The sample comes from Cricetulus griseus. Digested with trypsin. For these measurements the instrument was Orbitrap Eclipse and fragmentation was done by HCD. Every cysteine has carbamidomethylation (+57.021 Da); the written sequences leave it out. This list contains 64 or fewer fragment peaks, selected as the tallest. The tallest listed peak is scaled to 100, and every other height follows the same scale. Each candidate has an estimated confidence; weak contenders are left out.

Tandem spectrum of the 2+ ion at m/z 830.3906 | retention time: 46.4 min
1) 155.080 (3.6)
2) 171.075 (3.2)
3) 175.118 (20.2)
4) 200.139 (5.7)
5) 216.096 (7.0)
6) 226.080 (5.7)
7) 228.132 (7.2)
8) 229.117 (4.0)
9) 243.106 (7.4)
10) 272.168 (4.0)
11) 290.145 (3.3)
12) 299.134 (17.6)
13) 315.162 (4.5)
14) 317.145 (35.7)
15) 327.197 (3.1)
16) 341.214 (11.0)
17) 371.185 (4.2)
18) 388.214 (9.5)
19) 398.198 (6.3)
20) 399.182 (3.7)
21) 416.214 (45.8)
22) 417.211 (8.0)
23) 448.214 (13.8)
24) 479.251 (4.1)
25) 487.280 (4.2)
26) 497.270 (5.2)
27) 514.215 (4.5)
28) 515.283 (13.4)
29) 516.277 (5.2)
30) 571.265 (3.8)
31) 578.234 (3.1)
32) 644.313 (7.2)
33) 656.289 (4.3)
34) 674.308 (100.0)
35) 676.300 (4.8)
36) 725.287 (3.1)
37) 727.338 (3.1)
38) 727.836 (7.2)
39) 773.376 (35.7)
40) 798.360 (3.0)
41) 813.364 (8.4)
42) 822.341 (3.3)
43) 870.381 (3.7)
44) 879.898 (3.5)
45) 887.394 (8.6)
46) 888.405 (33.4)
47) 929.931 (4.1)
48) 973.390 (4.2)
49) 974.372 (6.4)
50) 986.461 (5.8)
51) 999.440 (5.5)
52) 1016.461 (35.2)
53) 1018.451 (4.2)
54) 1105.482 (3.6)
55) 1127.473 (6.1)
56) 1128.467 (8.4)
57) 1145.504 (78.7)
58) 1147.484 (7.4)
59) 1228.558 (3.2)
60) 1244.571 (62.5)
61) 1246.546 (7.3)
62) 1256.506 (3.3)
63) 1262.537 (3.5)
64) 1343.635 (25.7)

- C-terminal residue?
  R, that is, arginine.

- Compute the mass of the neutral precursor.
  A neutral mass of 1658.767 Da follows from (m/z − 1.00728) × 2.

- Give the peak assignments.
  b2-H2O 171.075
y1 175.118
int. QV-CO 200.139
int. SQ 216.096
int. QV 228.132
int. VE 229.117
y2 290.145
b3-H2O 299.134
b3 317.145
b4-H2O 398.198
b4-NH3 399.182
b4 416.214
y4 448.214
b5-H2O 497.270
b5 515.283
y6 674.308
y13-NH3++ 727.836
y7 773.376
b8-NH3 870.381
y8 888.405
y9-NH3 999.440
y9 1016.461
y10-NH3 1128.467
y10 1145.504
y11 1244.571
y12 1343.635

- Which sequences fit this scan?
  * TSQVVEQDVPEGTDR (near certain, 99%)

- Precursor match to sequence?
  Against the calculated m/z of 830.3947, the error is -4.9 ppm.